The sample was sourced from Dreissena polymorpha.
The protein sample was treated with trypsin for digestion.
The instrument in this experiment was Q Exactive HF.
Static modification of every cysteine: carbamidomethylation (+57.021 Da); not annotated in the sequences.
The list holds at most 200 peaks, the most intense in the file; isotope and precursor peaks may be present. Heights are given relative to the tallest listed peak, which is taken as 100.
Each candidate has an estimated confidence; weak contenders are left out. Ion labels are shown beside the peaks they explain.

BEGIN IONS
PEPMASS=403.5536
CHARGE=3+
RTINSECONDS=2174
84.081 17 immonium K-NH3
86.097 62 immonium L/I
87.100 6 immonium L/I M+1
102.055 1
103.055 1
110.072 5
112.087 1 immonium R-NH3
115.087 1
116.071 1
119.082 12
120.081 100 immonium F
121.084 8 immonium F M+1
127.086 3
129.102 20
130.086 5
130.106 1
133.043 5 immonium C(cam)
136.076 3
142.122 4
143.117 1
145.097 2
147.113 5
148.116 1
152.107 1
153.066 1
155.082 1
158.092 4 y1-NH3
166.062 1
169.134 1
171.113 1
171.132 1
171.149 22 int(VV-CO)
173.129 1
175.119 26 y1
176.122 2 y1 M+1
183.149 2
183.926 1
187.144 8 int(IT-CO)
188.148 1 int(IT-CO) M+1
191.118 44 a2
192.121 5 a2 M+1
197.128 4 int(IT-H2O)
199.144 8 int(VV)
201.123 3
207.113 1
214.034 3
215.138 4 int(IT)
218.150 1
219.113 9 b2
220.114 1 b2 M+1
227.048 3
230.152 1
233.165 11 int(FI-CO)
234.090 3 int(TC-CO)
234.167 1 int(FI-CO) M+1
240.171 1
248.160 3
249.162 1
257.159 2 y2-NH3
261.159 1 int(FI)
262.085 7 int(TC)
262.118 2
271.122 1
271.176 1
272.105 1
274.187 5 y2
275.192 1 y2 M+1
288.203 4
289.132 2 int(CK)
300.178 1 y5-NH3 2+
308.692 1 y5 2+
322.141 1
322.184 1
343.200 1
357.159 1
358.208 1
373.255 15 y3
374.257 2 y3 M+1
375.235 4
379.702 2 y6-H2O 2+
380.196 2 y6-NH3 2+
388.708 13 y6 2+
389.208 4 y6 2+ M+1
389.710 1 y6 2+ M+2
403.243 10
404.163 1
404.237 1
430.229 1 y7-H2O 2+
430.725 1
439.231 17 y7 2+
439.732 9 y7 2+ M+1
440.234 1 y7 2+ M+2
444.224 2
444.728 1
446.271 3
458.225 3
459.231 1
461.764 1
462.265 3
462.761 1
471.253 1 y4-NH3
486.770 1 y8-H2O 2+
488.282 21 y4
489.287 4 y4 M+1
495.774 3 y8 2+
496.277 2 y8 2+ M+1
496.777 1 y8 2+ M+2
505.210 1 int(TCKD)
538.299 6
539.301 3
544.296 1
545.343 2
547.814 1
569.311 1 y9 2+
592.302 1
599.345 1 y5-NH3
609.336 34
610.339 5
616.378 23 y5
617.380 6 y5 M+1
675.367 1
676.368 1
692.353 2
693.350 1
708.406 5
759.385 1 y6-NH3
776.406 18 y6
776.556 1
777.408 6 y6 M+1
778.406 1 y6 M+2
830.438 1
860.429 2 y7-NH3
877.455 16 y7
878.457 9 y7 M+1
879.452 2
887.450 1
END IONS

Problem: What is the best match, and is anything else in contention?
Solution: AFITCKDVVR
Assignment confidence: secure

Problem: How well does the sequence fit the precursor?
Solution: Computed m/z 403.5534, giving +0.5 ppm error.

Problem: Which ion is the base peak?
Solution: m/z 120.081: immonium F, the immonium ion of phenylalanine.